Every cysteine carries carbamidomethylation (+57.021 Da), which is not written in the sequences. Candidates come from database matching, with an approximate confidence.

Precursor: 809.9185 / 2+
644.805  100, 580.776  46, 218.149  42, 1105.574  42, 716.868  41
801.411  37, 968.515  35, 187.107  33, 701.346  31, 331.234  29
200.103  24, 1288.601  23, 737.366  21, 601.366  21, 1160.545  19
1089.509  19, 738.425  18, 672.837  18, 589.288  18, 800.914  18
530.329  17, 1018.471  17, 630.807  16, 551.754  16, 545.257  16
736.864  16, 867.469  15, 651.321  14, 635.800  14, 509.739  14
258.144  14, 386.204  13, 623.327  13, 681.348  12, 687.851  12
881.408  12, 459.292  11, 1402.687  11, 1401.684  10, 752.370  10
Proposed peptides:
1. SVAQQHTEHAAQIAK, probability 99%
Intensity explained: 93%; Protein match: Reticulon-like protein (CTHT_0038600, G0S8M4); Location: 274-288; Precursor neutral mass: 1617.822 Da; Stretches of unproven order: S1-V2
Peak annotations: 218.149: y2, 331.234: y3, 459.292: y4, 530.329: y5, 601.366: y6, 738.425: y7, 867.469: y8, 968.515: y9, 1105.574: y10, 681.348: y12++, 716.868: y13++, 187.107: b2, 258.144: b3, 386.204: b4, 651.321: b6, 752.370: b7, 881.408: b8, 1018.471: b9, 509.739: b9++, 1089.509: b10, 545.257: b10++, 1160.545: b11, 580.776: b11++, 1288.601: b12, 644.805: b12++, 1401.684: b13, 701.346: b13++, 736.864: b14++, 672.837: y12-NH3++, 635.800: b12-H2O++, 623.327: a6, 800.914: parent-H2O++, 801.411: parent-NH3++, 200.103: internal-AQ, 737.366: b14++ M+1, 1402.687: b13 M+1

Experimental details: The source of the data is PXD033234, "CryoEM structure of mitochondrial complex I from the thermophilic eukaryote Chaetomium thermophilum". The sample derives from Thermochaetoides thermophila. Recorded for this sample: material: purified mitochondrial complex I. Proteolytic enzyme: trypsin. The peptide ions were fragmented by HCD; the mass spectrometer was Orbitrap Fusion Lumos.